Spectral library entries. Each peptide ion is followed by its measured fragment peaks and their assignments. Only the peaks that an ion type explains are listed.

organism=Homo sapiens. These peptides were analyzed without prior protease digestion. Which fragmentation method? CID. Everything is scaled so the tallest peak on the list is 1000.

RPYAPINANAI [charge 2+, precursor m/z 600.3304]
203.139, 15 = y_2
254.161, 22 = b_2
317.182, 14 = y_3
325.187, 20 = int PIN
332.160, 14 = int PYA
371.193, 13 = y_4-NH3
417.224, 16 = b_3
442.241, 33 = b_8²⁺
485.236, 16 = y_5-NH3
488.261, 113 = b_4
490.753, 16 = b_9-NH3²⁺
499.264, 194 = b_9²⁺
502.262, 20 = y_5
525.777, 37 = b_10-H2O²⁺
526.268, 141 = b_10-NH3²⁺
534.783, 1000 = b_10²⁺
695.373, 39 = y_7-NH3
698.399, 75 = b_6
712.398, 72 = y_7
783.440, 12 = y_8
812.443, 66 = b_7
883.477, 63 = b_8
946.501, 18 = y_9
997.521, 73 = b_9
1068.562, 32 = b_10
ID confidence: 99%